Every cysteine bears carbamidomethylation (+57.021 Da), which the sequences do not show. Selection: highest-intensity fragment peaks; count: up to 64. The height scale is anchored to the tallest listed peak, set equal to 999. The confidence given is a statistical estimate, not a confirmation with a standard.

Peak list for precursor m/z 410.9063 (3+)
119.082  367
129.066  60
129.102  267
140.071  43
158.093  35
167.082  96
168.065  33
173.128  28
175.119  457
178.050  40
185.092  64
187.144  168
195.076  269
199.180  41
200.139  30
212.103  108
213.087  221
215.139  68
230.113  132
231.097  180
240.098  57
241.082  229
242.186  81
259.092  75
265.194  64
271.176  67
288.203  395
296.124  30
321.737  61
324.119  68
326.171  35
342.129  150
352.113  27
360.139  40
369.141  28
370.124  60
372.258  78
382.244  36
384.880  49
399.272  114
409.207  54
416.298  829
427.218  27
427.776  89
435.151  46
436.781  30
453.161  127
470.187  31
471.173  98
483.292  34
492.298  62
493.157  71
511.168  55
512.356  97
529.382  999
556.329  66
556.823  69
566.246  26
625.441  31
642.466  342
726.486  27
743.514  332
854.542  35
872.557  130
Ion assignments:
m/z 175.119: y1 +R
m/z 288.203: y2 +L
m/z 416.298: y3 +K
m/z 529.382: y4 +L
m/z 265.194: y4 2+
m/z 642.466: y5 +L
m/z 321.737: y5 2+
m/z 743.514: y6 +T
m/z 372.258: y6 2+
m/z 872.557: y7 +E
m/z 436.781: y7 2+
m/z 230.113: b2 +TQ
m/z 158.093: y1-NH3
m/z 271.176: y2-NH3
m/z 399.272: y3-NH3
m/z 200.139: y3-NH3 2+
m/z 512.356: y4-NH3
m/z 625.441: y5-NH3
m/z 726.486: y6-NH3
m/z 854.542: y7-H2O
m/z 427.776: y7-H2O 2+
m/z 492.298: y8-H2O 2+
m/z 556.329: y9-H2O 2+
m/z 556.823: y9-NH3 2+
m/z 212.103: b2-H2O
m/z 213.087: b2-NH3
m/z 342.129: b3-NH3
m/z 470.187: b4-H2O
m/z 471.173: b4-NH3
m/z 187.144: int(TL-CO)
m/z 215.139: int(TL)
m/z 231.097: int(ET)
m/z 241.082: int(EE-H2O)
m/z 242.186: int(LK)
m/z 259.092: int(EE)
m/z 360.139: int(EET)
Match: TQEETLLKLR
Assignment confidence: confident, 98%
Modified residues: none
Molecular formula: C53H95N15O18
Monoisotopic mass: 1229.6980 Da
Mass error: -0.7 ppm
Share of listed intensity explained: 74%

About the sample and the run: Experimental condition: run type: standard. Fragmentation was done with HCD. The peptides are synthetic standards.